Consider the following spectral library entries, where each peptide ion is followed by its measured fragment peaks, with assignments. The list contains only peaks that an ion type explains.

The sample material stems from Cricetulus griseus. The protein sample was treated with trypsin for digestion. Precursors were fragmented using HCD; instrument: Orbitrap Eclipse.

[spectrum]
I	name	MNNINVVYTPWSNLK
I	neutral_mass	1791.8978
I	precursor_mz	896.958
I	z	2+
#m/z (Th)	Height	assignment
147.1129	19	y1
159.0918	22	immonium W
246.0910	47	b2
343.1076	11	b3-17
360.1341	57	b3
445.2229	23	a4
461.2725	14	y4
473.2172	15	b4
570.2358	13	b5-17
669.3057	21	b6-17
686.3304	18	b6
744.4048	82	y6
845.4539	42	y7
1008.5168	79	y8
1107.5845	100	y9
1206.6509	27	y10
1320.6974	79	y11
1433.7729	12	y12
Reliability: confident

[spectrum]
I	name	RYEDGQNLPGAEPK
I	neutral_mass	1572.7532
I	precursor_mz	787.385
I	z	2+
#m/z (Th)	Height	assignment
147.1129	6	y1
155.0817	2	PG internal
226.1190	5	PGA internal
226.1554	15	y2-18
227.1395	1	y2-17
244.1660	97	y2
320.1724	1	b2
355.1621	19	PGAE internal
355.1985	16	y3-18
373.2092	5	y3
432.1864	3	b7^2
444.2461	2	y4
449.2154	5	b3
452.2150	1	PGAEP internal
488.7288	6	b8^2
501.2676	3	y5
547.2169	2	b4-17
557.2539	1	b10-17^2
564.2428	35	b4
565.7667	2	b10^2
580.3102	4	y6-18
598.3210	45	y6
601.2851	1	b11^2
621.2644	1	b5
711.4050	4	y7
749.3229	5	b6
778.3808	10	parent-18^2
778.8746	27	parent-17^2
825.4476	2	y8
835.3710	1	a7
846.3394	2	b7-17
863.3657	18	b7
948.4553	22	a8
959.4235	4	b8-17
976.4501	59	b8
1010.5289	19	y10
1073.4998	1	b9
1125.5543	2	y11
1130.5249	5	b10
1173.5662	7	a11
1184.5338	1	b11-17
1201.5609	17	b11
1302.6090	19	a12
1313.5786	5	b12-17
1330.6030	100	b12
1417.6603	2	y13
Reliability: confident